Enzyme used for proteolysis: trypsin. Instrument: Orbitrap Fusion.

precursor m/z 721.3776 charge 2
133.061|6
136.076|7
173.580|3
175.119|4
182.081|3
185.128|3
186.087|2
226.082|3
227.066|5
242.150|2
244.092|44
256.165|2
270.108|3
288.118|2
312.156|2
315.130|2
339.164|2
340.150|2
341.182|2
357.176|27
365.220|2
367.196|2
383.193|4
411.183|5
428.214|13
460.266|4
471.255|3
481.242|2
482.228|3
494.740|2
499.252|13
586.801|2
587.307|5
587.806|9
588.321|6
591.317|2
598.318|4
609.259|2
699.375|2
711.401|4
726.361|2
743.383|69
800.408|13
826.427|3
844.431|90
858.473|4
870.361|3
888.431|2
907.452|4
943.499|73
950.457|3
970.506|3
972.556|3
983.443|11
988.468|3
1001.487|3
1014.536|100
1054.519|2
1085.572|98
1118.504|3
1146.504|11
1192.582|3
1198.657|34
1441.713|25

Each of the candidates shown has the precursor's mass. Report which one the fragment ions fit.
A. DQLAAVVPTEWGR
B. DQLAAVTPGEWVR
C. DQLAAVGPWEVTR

DQLAAVTPGEWVR, labeled B.

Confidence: 0.99
Peak annotations:
y1 175.119
int LA 185.128
b2-H2O 226.082
b2-NH3 227.066
int QL 242.150
b2 244.092
int LAA 256.165
b3-H2O 339.164
b3-NH3 340.150
b3 357.176
b4-NH3 411.183
b4 428.214
y3 460.266
a5 471.255
b5-H2O 481.242
b5-NH3 482.228
b5 499.252
y11-NH3²⁺ 591.317
b6 598.318
y6-NH3 726.361
y6 743.383
y7-H2O 826.427
y7 844.431
y8 943.499
y9 1014.536
y10 1085.572
y11 1198.657